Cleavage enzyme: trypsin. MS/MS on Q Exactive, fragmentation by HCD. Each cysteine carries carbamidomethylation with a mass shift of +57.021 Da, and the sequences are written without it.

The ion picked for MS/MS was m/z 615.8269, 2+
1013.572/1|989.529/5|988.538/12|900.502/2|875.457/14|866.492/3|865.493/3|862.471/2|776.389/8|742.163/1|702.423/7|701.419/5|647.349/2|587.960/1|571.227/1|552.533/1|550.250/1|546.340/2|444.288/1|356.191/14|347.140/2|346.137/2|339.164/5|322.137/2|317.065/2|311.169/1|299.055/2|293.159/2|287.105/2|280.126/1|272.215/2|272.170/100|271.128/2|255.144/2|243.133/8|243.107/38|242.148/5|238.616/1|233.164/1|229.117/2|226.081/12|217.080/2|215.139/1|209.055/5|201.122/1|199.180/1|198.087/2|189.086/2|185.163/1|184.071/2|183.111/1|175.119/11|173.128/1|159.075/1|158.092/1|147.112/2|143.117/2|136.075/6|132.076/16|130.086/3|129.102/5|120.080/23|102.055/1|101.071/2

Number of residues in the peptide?
Its length is 10 residues.

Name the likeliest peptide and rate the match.
NQIVELFDPR
Probability: 99%

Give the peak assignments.
Q immonium (101.071) | E immonium (102.055) | F immonium (120.080) | y1-NH3 (158.092) | y1 (175.119) | internal VE-CO (201.122) | internal EL-CO (215.139) | b2-NH3 (226.081) | internal VE (229.117) | internal QI (242.148) | b2 (243.107) | internal EL (243.133) | y2-NH3 (255.144) | y2 (272.170) | b3-NH3 (339.164) | b3 (356.191) | y5 (647.349) | y6 (776.389) | y7 (875.457) | y8 (988.538)

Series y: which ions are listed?
y1, y2, y5, y6, y7 and y8.

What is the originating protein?
Vacuolin-B (vacB, Q54WZ2, Dictyostelium discoideum), residues 100 to 109.

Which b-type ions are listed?
b2 and b3.